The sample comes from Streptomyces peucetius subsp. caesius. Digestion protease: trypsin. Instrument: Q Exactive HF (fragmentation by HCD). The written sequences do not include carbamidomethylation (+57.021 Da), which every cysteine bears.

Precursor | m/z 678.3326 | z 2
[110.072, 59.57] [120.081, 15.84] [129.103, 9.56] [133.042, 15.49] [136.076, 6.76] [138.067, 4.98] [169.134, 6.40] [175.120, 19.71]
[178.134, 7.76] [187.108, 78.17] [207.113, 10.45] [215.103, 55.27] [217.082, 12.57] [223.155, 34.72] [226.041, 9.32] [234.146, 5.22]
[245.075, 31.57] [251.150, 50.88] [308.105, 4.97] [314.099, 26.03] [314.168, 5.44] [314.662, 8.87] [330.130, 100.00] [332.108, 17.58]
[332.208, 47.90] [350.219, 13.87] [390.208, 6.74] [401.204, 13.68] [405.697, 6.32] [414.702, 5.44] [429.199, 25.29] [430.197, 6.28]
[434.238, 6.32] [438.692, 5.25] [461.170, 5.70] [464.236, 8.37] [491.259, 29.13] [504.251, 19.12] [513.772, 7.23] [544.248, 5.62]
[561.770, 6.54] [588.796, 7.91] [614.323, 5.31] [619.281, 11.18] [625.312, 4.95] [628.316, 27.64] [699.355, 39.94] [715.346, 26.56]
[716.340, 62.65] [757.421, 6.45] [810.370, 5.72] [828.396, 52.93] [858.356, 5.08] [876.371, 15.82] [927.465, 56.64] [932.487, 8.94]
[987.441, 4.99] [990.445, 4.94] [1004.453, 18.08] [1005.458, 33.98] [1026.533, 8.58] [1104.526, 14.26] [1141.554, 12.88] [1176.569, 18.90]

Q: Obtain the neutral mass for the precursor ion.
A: The expression (m/z − 1.00728) × 2 evaluates to 1354.651 Da.

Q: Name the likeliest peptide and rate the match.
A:
1) DVDVVEAHGTGTR | high, 99%

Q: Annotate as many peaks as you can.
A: 110.072 imm H | 175.120 y1 | 187.108 a2 | 215.103 b2 | 314.662 y6++ | 330.130 b3 | 401.204 a4 | 405.697 y8-H2O++ | 414.702 y8++ | 429.199 b4 | 434.238 y4 | 464.236 y9++ | 491.259 y5 | 513.772 y10++ | 628.316 y6 | 699.355 y7 | 828.396 y8 | 927.465 y9 | 1005.458 b10-H2O | 1026.533 y10 | 1141.554 y11
Likely co-fragmented peptide: DESFCPNNASGR/2 at m/z 677.28, with 245.075 b2 | 332.108 b3 | 390.208 y4 | 504.251 y5 | 715.346 y7